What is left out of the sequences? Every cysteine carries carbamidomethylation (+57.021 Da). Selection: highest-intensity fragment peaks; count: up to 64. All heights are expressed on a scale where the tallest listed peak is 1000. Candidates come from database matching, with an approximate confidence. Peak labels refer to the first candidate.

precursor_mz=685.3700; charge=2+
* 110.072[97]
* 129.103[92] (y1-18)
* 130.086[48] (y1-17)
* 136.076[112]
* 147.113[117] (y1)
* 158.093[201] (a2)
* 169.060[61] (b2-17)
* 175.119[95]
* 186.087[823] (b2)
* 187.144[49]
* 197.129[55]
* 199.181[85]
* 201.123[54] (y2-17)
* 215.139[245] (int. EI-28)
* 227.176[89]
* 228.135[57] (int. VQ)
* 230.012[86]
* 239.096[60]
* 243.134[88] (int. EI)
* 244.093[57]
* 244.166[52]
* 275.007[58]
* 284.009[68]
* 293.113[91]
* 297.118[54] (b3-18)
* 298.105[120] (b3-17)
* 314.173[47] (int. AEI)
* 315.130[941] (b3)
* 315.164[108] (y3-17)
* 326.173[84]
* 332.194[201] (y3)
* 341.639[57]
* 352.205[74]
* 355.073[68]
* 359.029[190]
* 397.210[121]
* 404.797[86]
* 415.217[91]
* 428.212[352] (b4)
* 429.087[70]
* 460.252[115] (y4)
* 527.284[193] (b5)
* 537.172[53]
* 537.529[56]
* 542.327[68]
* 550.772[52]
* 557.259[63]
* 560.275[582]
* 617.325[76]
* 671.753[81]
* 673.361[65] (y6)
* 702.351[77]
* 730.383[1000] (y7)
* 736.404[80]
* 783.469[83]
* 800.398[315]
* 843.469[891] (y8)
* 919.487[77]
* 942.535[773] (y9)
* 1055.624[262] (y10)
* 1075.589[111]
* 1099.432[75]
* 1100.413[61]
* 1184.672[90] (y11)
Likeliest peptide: NAEIVLGNVQNAK
Assignment confidence: probable
Modified residues: none
Chemical formula: C58H100N18O20
Theoretical neutral mass: 1368.7361 Da
Precursor error: -7.8 ppm
Explained intensity: 65%
Bonds covered: 9 of 12
From protein: U5 small nuclear ribonucleoprotein 200 kDa helicase (SNRNP200, O75643)
Protein positions: 902-914
Protein's organism: Homo sapiens
Neutral mass: 1368.725 Da
Order not fixed by the main ion series: N1-A2, N8-V9, N11-A12

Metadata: Sample: Homo sapiens. For these spectra the fragmentation method was HCD.